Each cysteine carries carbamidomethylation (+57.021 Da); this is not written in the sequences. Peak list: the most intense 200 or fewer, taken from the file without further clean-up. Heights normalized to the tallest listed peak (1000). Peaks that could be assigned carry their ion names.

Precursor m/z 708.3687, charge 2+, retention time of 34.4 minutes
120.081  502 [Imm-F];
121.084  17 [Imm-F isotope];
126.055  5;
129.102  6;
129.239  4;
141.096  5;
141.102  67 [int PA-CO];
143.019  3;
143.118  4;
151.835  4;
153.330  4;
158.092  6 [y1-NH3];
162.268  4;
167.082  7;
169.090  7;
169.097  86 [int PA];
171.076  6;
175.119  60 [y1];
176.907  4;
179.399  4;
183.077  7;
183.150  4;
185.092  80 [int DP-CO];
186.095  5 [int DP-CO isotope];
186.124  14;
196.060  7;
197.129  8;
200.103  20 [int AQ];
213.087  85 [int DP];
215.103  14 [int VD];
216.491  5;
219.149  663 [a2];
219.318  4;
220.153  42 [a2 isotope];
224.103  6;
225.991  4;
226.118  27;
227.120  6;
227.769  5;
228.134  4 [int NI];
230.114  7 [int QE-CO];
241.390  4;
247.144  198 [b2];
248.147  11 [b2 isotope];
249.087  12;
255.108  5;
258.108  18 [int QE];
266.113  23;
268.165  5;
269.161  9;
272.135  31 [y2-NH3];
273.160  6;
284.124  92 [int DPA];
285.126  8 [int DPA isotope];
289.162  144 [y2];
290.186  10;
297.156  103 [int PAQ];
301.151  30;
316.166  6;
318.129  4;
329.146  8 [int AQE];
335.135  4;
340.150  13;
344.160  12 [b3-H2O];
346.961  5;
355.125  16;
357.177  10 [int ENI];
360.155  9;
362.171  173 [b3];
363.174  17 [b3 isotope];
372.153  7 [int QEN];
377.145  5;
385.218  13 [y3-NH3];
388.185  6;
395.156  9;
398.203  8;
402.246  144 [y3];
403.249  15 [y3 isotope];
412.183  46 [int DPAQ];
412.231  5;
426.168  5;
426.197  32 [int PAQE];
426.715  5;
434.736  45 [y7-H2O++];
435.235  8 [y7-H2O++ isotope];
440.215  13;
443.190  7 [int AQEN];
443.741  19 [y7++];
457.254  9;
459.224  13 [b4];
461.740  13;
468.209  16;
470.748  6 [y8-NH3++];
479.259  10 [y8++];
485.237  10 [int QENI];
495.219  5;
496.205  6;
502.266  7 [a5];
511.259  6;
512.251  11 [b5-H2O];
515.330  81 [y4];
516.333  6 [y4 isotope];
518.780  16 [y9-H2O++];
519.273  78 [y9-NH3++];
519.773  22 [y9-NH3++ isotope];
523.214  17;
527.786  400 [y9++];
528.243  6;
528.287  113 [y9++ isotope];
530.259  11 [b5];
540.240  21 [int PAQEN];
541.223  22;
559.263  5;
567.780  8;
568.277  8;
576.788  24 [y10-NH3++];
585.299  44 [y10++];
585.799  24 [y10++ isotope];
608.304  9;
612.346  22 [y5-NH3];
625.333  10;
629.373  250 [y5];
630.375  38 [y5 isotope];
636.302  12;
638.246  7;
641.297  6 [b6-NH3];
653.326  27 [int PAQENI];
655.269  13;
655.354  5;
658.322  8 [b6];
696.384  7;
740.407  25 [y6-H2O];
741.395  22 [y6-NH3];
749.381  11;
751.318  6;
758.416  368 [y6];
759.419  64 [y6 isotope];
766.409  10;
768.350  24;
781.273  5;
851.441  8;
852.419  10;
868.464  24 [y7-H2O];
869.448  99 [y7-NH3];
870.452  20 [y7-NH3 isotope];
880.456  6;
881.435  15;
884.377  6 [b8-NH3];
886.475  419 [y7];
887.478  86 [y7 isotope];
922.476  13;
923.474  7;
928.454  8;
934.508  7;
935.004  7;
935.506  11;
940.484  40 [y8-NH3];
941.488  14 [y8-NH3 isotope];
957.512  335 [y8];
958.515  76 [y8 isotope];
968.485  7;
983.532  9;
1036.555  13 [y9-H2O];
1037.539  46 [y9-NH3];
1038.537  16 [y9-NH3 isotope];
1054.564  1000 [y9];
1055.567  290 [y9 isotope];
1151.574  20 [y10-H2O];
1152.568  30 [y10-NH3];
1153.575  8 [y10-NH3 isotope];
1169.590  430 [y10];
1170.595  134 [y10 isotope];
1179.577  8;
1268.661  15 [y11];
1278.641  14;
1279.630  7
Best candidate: FVDPAQENIINR
ID confidence: tentative
Also possible: FVDPAQENLINR, tentative
I/L variants: identical fragment masses.
Neutral mass: 1414.723 Da

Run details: Proteins were proteolysed with trypsin. The data come from Orbitrap Fusion.